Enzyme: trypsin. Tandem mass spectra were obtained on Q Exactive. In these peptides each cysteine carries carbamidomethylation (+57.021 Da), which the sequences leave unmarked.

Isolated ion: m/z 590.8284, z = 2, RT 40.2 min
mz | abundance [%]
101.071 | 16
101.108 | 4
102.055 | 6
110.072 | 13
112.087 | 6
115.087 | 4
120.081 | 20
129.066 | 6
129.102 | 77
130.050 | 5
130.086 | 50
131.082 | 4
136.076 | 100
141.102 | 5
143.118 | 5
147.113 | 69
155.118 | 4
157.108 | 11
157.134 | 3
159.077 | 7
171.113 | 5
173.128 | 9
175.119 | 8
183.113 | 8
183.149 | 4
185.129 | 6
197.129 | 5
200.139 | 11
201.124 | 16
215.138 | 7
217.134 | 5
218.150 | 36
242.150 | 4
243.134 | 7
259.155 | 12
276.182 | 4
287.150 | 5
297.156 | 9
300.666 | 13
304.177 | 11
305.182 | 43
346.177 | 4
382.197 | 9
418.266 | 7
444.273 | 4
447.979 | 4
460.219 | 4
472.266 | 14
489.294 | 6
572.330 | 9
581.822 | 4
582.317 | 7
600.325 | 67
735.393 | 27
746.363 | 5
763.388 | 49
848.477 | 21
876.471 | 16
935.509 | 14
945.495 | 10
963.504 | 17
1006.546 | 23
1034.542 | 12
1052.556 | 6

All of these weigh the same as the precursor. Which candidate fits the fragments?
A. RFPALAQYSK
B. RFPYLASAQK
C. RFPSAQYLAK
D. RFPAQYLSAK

Answer: D (RFPAQYLSAK).

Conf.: almost certain
Peak labels: y1 = 147.113 | y2 = 218.150 | y3 = 305.182 | y4 = 418.266 | b2 = 304.177 | b4 = 472.266 | b5 = 600.325 | b5^2 = 300.666 | b6 = 763.388 | b6^2 = 382.197 | b7 = 876.471 | b8 = 963.504 | b9 = 1034.542 | y1-H2O = 129.102 | y1-NH3 = 130.086 | y2-H2O = 200.139 | y2-NH3 = 201.124 | b2-NH3 = 287.150 | b6-NH3 = 746.363 | b8-H2O = 945.495 | a2 = 276.182 | a4 = 444.273 | a5 = 572.330 | a6 = 735.393 | a7 = 848.477 | a8 = 935.509 | a9 = 1006.546 | precursor-H2O^2 = 581.822 | precursor-NH3^2 = 582.317 | int SA-CO = 131.082 | int SA = 159.077 | int PAQ = 297.156 | int PAQY = 460.219 | Q immonium = 101.071 | K immonium = 101.108 | R-NH3 immonium = 112.087 | F immonium = 120.081 | Y immonium = 136.076